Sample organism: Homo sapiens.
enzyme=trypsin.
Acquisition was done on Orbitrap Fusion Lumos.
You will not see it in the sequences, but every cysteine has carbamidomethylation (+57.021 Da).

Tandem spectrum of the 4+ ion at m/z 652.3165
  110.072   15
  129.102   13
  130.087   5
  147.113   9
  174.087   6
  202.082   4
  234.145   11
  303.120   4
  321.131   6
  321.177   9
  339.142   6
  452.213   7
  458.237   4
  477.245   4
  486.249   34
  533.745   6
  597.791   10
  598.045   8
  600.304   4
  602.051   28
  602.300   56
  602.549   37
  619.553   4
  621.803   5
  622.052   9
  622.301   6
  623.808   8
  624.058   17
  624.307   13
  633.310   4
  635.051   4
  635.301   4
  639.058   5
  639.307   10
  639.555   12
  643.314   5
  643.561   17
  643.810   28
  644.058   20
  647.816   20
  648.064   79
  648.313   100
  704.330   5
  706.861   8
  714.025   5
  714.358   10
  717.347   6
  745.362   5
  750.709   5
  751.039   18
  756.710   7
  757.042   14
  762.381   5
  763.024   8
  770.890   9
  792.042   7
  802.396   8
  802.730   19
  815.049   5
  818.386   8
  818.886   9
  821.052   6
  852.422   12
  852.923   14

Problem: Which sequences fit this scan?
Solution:
#1 NSHQNKGHYQNVVEVREEHSSK | 99%

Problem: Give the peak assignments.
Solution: 648.31 p-NH3++++ 13C; 648.06 p-NH3++++; 602.30 y(20)++++ 13C; 602.55 y(20)++++ 13C2; 486.25 y(8)++; 602.05 y(20)++++; 647.82 p-H2O++++; 802.73 y(20)+++ 13C; 624.06 y(21)++++ 13C; 110.07 immonium H; 852.92 y(14)++ 13C; 757.04 y(19)+++ 13C; 624.31 y(21)++++ 13C2; 129.10 y(1)-H2O; 852.42 y(14)++; 234.15 y(2); 714.36 y(18)+++ 13C; 147.11 y(1); 818.89 b(14)++ 13C; 770.89 y(13)++; 321.18 y(3); 706.86 y(12)++; 623.81 y(21)++++; 802.40 y(20)+++; 818.39 b(14)++; 452.21 b(8)++; 756.71 y(19)+++; 174.09 a(2); 339.14 b(3); 533.75 b(9)++; 321.13 b(3)-H2O; 714.03 y(18)+++; 130.09 y(1)-NH3; 762.38 y(13)-NH3++; 704.33 b(12)++; 202.08 b(2); 633.31 y(16)+++; 600.30 y(10)++; 477.25 y(8)-H2O++; 458.24 y(4)